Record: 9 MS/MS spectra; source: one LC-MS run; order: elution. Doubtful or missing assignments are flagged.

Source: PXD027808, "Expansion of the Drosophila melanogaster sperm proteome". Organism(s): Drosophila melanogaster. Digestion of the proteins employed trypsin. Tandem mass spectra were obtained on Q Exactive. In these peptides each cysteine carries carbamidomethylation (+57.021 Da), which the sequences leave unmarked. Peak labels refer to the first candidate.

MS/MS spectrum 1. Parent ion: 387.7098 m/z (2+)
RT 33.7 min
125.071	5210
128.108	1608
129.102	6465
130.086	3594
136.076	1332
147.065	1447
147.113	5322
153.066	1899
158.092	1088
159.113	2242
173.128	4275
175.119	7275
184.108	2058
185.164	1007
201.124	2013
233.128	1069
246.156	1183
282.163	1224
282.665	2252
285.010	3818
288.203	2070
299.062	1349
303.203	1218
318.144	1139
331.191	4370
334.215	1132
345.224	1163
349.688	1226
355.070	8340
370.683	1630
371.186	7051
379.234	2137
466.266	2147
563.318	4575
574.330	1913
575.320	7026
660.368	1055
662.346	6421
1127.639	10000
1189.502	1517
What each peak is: 147.113 = y1+ +K; 303.203 = y3+ +GV; 466.266 = y4+ +Y; 563.318 = y5+ +P; 282.163 = y5++; 660.368 = y6+ +P; 129.102 = y1-H2O+; 130.086 = y1-NH3+; 184.108 = a2+; 136.076 = imm(Y)
Proposed sequence: NPPYGVK, 0.95
Explained intensity: 23%

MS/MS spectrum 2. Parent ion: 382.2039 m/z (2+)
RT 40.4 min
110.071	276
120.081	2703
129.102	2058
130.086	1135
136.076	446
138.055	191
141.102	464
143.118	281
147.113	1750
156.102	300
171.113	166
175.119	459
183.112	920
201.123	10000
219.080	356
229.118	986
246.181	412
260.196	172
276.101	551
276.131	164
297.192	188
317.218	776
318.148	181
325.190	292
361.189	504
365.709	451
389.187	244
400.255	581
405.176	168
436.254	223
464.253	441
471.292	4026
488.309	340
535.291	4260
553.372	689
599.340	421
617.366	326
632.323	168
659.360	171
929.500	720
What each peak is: 147.113 = y1+ +K; 260.196 = y2+ +I; 317.218 = y3+ +G; 464.253 = y4+ +M(+15.99); 535.291 = y5+ +A; 229.118 = b2+ +DL; 129.102 = y1-H2O+; 130.086 = y1-NH3+; 400.255 = y4-CH4SO+; 471.292 = y5-CH4SO+; 201.123 = a2+; 143.118 = internal GI-CO; 171.113 = internal GI; 219.080 = internal AM(+15.99); 276.101 = internal AM(+15.99)G; 318.148 = internal M(+15.99)GI; 389.187 = internal LAM(+15.99)G
Proposed sequence: DLAM(+15.99)GIK, 0.90
Explained intensity: 72%

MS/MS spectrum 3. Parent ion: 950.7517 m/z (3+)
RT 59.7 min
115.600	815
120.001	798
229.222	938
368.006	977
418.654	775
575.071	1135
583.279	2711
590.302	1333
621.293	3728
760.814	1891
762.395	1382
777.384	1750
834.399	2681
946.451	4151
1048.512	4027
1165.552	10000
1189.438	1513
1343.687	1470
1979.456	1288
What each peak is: 621.293 = y6+; 777.384 = y8+ +GV; 834.399 = y9+ +G; 1165.552 = y12+ +PSF; 583.279 = y12++; 590.302 = b5+; 760.814 = b13-H2O++
Proposed sequence: RGQFTSECLDDQTM(+15.99)PSFGGVSQSSGR, 0.60

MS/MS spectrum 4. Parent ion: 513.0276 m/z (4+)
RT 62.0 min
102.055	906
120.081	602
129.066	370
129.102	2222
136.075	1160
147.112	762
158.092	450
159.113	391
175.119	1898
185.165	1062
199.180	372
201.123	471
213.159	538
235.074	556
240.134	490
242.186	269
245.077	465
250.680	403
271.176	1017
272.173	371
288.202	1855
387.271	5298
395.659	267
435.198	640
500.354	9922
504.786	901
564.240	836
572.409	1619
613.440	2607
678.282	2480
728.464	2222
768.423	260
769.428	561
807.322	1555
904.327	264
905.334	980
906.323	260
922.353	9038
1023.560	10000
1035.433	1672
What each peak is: 147.112 = y1+ +K; 572.409 = y5+; 235.074 = b2+ +M(+15.99)S; 129.102 = y1-H2O+; 102.055 = imm(E)
Proposed sequence: M(+15.99)SSGLDKLDEAGASVAILKK, 0.60
Probably co-isolated: YRDENEDILVLR (3+, m/z 512.27): 175.119 = y1+; 288.202 = y2+; 387.271 = y3+; 435.198 = b3+; 500.354 = y4+; 564.240 = b4+; 613.440 = y5+; 678.282 = b5+; 728.464 = y6+; 807.322 = b6+; 922.353 = b7+; 1035.433 = b8+

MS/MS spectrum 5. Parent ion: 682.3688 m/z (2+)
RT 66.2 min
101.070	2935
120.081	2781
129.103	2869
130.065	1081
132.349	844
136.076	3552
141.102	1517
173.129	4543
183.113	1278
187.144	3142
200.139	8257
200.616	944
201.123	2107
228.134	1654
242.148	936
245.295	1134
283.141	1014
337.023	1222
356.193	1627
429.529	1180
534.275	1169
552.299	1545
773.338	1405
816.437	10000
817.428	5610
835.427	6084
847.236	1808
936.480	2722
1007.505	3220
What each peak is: nothing assigned
Proposed sequence: unknown

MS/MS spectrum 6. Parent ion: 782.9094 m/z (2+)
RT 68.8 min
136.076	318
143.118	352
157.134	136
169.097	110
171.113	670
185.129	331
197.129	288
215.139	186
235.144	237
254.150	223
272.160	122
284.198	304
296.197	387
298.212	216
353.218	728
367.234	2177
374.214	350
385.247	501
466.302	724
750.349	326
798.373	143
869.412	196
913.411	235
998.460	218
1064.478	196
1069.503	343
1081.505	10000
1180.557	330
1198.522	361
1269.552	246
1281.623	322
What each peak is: nothing assigned
Proposed sequence: none found

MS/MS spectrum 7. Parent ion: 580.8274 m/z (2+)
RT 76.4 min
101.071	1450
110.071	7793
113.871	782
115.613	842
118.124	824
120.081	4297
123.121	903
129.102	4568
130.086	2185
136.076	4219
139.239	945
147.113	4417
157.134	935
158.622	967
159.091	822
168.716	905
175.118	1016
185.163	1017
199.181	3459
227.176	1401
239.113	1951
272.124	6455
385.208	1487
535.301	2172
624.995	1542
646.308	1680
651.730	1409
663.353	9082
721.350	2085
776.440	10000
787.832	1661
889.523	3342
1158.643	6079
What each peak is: 175.118 = y1+ +R; 535.301 = y4+ +FVN; 663.353 = y5+ +Q; 776.440 = y6+ +L; 889.523 = y7+ +L; 272.124 = b3+ +DGV; 385.208 = b4+ +L; 199.181 = internal LL-CO; 227.176 = internal LL; 101.071 = imm(Q); 120.081 = imm(F)
Proposed sequence: DGVLLQFVNR, 0.80

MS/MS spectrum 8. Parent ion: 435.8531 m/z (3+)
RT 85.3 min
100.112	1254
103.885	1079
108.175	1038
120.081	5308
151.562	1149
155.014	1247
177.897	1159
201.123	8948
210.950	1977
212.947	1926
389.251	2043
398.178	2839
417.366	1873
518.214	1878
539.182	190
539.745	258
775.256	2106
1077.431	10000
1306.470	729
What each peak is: nothing assigned
Proposed sequence: no confident match

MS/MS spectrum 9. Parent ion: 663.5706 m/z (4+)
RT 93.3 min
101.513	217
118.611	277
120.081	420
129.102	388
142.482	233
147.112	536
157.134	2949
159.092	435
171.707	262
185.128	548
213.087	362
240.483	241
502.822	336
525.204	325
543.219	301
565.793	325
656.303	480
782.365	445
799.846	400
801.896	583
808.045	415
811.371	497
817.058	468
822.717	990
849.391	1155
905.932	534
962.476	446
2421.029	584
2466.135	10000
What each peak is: nothing assigned
Proposed sequence: no reliable match